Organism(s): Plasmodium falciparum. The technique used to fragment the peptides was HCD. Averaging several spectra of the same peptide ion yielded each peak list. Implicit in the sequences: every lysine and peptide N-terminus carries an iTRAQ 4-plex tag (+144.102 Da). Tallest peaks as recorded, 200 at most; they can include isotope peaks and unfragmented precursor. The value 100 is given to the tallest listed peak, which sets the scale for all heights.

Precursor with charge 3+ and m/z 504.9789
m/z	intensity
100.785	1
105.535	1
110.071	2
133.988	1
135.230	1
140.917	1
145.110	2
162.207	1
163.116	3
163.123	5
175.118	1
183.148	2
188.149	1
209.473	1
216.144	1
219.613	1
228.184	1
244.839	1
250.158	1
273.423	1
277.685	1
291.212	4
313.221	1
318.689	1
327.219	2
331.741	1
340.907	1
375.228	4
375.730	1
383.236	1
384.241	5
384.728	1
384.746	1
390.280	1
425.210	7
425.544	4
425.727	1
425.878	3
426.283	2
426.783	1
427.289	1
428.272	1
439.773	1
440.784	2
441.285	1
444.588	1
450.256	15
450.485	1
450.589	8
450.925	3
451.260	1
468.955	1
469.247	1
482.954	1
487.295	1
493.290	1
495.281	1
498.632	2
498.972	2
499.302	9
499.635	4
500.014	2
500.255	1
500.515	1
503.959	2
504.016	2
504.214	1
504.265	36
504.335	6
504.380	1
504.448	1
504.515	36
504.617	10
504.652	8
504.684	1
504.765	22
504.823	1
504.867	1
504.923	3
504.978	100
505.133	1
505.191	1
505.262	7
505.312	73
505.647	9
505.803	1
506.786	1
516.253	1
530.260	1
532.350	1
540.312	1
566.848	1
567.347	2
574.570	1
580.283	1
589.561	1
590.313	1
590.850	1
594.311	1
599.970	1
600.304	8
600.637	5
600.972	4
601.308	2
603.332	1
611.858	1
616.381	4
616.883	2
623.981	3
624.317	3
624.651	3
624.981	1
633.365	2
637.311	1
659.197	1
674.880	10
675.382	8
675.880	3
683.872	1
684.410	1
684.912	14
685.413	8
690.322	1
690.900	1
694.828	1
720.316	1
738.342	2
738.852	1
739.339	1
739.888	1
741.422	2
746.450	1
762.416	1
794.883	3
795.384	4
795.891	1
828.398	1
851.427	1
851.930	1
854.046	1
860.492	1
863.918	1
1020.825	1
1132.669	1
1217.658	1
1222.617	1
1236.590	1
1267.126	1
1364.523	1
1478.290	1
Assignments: 504.98 = precursor+++, 499.30 = precursor-NH3+++, 384.24 = b4++, 291.21 = y1, 499.64 = precursor-NH3+++ M+1, 110.07 = imm(H), 440.78 = b5++, 145.11 = intact tag, 327.22 = b3++, 633.37 = y4, 498.97 = precursor-H2O+++, 860.49 = y6, 746.45 = y5, 277.69 = b2++, 611.86 = b8++, 390.28 = y2, 441.29 = b5++ M+1, 384.75 = b4++ M+1, 487.30 = y3-NH3
First choice: KHVNLENVK
Est. probability: 0.98
Not ruled out: -
Monoisotopic mass: 1511.9149 Da
Intensity explained: 25%
Residues the ladder does not order: K1-H2, E6-N7